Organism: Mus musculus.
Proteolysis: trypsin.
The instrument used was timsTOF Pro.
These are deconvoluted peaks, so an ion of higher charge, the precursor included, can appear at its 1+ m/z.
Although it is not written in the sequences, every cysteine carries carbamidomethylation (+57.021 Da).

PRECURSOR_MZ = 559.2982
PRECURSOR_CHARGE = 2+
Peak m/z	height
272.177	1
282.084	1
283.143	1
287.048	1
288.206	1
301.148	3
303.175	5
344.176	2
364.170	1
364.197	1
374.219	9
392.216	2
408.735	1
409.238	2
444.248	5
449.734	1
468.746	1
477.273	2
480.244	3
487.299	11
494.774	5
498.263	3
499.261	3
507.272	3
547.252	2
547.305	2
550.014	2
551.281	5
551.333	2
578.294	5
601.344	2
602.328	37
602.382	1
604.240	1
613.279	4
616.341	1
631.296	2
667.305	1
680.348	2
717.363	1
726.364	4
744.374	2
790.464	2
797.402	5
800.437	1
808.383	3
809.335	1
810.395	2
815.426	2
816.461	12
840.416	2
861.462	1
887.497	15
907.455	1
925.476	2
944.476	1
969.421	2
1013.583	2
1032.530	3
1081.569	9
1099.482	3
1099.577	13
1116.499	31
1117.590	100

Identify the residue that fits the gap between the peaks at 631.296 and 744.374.
The gap equals 113.078 and corresponds to leucine or isoleucine (L/I), which has a residue mass of 113.084.

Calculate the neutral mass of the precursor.
1116.582 Da, where the mass equals 2 times (m/z − 1.00728).

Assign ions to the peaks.
303.175 (y2); 374.219 (y3); 487.299 (y4); 602.328 (y5); 816.461 (y6); 408.735 (y6 2+); 887.497 (y7); 444.248 (y7 2+); 494.774 (y8 2+); 631.296 (b5); 744.374 (b6); 815.426 (b7); 498.263 (b4-H2O); 613.279 (b5-H2O); 726.364 (b6-H2O); 797.402 (b7-H2O); 925.476 (b8-H2O); 1117.590 (p)

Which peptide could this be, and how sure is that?
ETAK(hib)DLAQR
Est. probability: 0.90